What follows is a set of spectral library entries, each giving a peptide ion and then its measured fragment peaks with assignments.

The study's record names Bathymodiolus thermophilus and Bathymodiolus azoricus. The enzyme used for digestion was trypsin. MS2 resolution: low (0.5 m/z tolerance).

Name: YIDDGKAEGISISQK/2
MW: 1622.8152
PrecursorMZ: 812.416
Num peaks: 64
249.27 82 a2
277.17 70 b2
362.27 269 y3
380.33 65
398.19 100
451.22 80
475.38 137 y4
507.21 161 b4
531.29 64
544.34 81 y5-H2O
559.55 368 y11²⁺
562.37 548 y5
564.43 80 b5
616.80 483 y12²⁺
617.52 242
650.34 80
666.25 75
674.63 999 y13²⁺
675.61 102
692.30 218 b6
721.09 73
731.15 150 y14²⁺
732.44 503 y7
733.60 107 y7+i
746.61 62
762.51 65
763.40 148 b7
764.37 64 b7+i
767.41 76
768.58 95
781.11 64
782.41 102
783.02 62
785.84 218
791.14 81
792.18 66
794.74 290
798.93 892
803.31 619 parent-H2O²⁺
803.98 287
843.57 87 y8-H2O
861.51 294 y8
862.52 132 y8+i
873.60 67
892.47 227 b8
914.54 76 y9-H2O
932.52 893 y9
933.57 238 y9+i
1060.54 78 y10
1061.66 87
1062.53 379 b10
1063.53 205 b10+i
1099.38 67
1117.58 710 y11
1118.59 105 y11+i
1149.61 181 b11
1232.45 70
1262.28 157
1263.39 201
1347.57 224 y13
1348.58 67 y13+i
1349.66 72 b13
1477.96 96
1495.43 91
Reliability: 99%

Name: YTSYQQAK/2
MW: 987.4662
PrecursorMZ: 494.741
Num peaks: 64
174.30 24
192.22 197
237.17 163 a2
247.20 97 b2-H2O
251.24 25
265.19 303 b2
334.22 54 b3-H2O
346.52 20
353.84 67
362.84 30
378.34 18
379.26 23
381.24 27
393.51 24
402.52 22
404.25 17
422.18 33
428.08 22
428.99 18
430.70 27
435.70 30
443.83 24
447.24 23
448.43 33
449.47 31
450.30 34
451.25 26
453.10 29
455.28 73
456.55 39
457.64 28
458.91 28
460.24 20
461.64 20
463.07 61
464.10 80
465.07 26
466.51 32
467.58 29
472.00 45
472.79 27
474.29 77 y4
474.96 35
475.75 61
476.81 720
477.48 245
478.38 39
482.18 24
482.92 29
483.71 20
485.15 237
485.94 779 parent-H2O²⁺
487.34 38
488.31 22
637.37 86 y5
638.45 29 y5+i
706.39 101 y6-H2O
707.43 36
724.46 999 y6
725.41 113 y6+i
803.56 25
824.98 18
825.61 57
842.35 21 b7
Reliability: 99%